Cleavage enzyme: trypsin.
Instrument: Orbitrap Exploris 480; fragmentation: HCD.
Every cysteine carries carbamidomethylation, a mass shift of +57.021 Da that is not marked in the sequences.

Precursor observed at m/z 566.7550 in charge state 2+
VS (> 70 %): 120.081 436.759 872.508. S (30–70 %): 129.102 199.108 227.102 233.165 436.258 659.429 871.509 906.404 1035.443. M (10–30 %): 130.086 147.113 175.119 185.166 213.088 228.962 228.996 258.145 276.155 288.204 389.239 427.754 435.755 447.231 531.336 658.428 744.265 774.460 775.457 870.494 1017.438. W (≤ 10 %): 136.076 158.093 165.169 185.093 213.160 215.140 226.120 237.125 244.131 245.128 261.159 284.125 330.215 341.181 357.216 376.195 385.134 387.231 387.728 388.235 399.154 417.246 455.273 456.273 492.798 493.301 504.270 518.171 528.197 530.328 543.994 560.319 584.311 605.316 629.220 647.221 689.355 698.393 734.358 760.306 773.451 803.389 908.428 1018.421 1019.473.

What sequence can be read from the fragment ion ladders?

At charge 2+, a precursor m/z of 566.7550 gives a neutral mass of 1131.495 Da.

y series (read from the C-terminus; start 19.018, water plus a proton):
y1 147.113: +128.095 = K
y2 276.155: +129.042 = E
y3 389.239: +113.084 = L/I
y4 504.270: +115.031 = D
y5 605.316: +101.046 = T
y6 734.358: +129.042 = E
y8 906.404: +172.046 = a mass that would fit D + G
y9 1035.443: +129.039 = E
From: last y ion; to: whole peptide (MH+); difference: 97.06 = P

b-ion ladder, read starting at the N-terminus, from a single proton (1.007):
b2 227.102: +226.095 = a mass that would fit E + P
b3 284.125: +57.023 = G
b4 399.154: +115.029 = D
b5 528.197: +129.043 = E
b7 744.265: +216.068 = a mass that would fit D + T, or E + S
Step from the last b ion to MH+ less water: 370.23 = an unassigned stretch

The peptide in the match is PEGDETDLEK, at 1131.493 Da by calculation. Telling L from I takes more than these masses.

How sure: secure
Fragment annotation:
- 147.113: y1
- 276.155: y2
- 389.239: y3
- 504.270: y4
- 605.316: y5
- 734.358: y6
- 906.404: y8
- 1035.443: y9
- 227.102: b2
- 284.125: b3
- 399.154: b4
- 528.197: b5
- 744.265: b7
- 129.102: y1-H2O
- 130.086: y1-NH3
- 258.145: y2-H2O
- 1017.438: y9-H2O
- 1018.421: y9-NH3
- 199.108: a2